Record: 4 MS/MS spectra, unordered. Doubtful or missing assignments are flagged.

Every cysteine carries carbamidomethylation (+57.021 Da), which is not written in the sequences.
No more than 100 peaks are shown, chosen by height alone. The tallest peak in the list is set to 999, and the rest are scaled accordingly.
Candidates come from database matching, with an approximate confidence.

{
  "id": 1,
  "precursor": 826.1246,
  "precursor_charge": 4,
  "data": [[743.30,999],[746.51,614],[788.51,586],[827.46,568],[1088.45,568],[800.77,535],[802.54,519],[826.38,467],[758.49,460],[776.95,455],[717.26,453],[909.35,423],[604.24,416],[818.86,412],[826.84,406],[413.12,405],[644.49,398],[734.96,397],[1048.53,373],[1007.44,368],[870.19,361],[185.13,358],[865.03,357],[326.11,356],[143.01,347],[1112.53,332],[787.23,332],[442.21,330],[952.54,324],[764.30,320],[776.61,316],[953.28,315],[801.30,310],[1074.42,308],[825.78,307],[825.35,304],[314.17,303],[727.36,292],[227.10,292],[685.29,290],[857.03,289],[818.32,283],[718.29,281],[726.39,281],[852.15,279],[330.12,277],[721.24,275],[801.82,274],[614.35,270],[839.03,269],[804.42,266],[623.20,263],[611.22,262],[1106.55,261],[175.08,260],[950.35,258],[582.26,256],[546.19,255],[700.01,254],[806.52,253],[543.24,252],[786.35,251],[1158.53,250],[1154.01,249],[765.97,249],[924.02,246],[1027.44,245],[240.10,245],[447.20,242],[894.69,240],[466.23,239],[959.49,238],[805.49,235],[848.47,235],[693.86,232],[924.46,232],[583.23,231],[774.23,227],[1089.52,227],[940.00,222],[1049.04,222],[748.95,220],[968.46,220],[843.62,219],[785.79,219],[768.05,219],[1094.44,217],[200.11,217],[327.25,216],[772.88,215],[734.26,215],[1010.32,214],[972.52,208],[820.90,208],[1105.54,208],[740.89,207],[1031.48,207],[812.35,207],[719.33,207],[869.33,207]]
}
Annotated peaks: -
Possible identities: unknown

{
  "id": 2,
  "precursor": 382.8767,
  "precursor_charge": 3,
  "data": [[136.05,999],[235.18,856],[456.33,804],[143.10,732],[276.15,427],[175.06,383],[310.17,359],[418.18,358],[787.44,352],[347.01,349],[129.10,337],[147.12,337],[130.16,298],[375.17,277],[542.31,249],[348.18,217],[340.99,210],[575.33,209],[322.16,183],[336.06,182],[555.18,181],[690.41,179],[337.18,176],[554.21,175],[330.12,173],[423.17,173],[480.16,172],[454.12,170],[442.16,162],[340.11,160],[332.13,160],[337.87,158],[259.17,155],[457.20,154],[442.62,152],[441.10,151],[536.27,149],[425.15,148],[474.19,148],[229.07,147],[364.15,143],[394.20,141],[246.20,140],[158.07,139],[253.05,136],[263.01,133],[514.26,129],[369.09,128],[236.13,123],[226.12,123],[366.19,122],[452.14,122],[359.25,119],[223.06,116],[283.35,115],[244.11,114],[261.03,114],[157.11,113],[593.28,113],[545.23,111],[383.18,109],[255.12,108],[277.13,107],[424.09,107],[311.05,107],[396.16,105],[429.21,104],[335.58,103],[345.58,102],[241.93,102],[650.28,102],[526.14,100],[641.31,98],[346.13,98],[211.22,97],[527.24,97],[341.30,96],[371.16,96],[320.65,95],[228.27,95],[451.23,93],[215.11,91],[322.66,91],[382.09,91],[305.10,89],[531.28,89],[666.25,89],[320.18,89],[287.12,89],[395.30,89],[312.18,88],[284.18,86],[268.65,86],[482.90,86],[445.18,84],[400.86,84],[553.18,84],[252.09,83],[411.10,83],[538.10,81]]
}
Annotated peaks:
147.12  y1 +K
310.17  y2 +Y
423.17  y3 +I
536.27  y4 +L
359.25  b4
474.19  b5 +D
129.10  y1-H2O
143.10  a2
136.05  immonium Y
Possible identities:
#1 GLTSDHLIYK (95%)
PTMs: none | Theoretical neutral mass: 1145.6081 Da

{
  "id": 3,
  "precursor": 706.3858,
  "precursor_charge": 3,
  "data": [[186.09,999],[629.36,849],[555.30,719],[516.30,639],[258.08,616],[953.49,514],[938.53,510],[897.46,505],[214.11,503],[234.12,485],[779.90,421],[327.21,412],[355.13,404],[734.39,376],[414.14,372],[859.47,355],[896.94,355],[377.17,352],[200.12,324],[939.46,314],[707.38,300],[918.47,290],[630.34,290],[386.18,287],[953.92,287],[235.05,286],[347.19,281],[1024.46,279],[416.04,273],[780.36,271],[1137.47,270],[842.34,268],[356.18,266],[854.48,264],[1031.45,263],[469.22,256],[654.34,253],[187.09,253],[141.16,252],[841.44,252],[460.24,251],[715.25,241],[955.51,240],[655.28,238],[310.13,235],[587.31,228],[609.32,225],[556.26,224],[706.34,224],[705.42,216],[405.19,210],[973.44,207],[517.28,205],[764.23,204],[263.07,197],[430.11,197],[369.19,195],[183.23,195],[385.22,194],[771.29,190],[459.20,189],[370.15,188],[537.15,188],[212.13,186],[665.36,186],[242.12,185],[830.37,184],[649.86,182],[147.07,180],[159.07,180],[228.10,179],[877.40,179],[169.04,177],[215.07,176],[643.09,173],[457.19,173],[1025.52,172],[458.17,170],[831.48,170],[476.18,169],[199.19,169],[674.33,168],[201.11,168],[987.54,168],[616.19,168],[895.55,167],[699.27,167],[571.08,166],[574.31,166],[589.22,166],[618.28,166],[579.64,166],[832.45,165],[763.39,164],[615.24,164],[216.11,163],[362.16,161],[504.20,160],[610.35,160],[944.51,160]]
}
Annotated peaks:
147.07  y1 +K
234.12  y2 +S
347.19  y3 +L
1031.45  y9
516.30  y9^2+
629.36  y11^2+ +IL
589.22  b6
973.44  b10
842.34  b9-H2O
Possible identities:
#1 SEESGVSLAILFQALQPLSK (25%)
#2 LQLKTAGFNEIIFFYNAK (10%)
Another sequence also explains some of the peaks.

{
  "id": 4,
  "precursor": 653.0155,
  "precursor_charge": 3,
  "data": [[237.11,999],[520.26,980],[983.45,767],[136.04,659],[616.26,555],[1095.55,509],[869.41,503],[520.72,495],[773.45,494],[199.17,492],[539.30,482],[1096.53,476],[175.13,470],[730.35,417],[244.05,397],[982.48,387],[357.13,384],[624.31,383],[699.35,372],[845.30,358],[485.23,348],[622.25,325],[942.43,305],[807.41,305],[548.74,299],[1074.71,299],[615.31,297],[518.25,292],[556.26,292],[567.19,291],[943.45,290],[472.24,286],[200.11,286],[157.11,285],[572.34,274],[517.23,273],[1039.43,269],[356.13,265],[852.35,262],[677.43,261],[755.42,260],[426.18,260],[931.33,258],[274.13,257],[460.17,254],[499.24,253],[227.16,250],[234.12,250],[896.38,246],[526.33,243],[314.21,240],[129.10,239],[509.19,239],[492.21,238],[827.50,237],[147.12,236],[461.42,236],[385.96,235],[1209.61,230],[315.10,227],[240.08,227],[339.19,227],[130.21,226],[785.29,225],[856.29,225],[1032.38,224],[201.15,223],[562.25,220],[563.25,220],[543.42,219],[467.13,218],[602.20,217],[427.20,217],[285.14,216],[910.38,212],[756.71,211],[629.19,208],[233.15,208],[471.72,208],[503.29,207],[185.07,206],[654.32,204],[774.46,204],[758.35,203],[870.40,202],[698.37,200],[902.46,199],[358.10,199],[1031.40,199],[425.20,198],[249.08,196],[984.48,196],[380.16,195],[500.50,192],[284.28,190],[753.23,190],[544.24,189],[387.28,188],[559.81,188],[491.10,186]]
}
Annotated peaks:
175.13  y1 +R
274.13  y2 +V
539.30  y4 +QH
755.42  y6 +TD
869.41  y7 +N
982.48  y8 +L
492.21  y8^2+
1095.55  y9 +L
698.37  y11^2+ +WI
157.11  y1-H2O
852.35  y7-NH3
237.11  a2
136.04  immonium Y
870.40  y7 13C
Possible identities:
#1 TYQIGWILLNTDQHVR (85%)
PTMs: none | Theoretical neutral mass: 1956.0217 Da

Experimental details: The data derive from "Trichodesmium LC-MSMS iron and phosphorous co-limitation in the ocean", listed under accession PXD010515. Sample: Trichodesmium erythraeum IMS101. Conditions of this sample: strain: IMS101. Proteolysis: trypsin. What were the spectra measured on? Orbitrap Fusion. Low-resolution MS/MS; allow 0.5 m/z on fragment masses.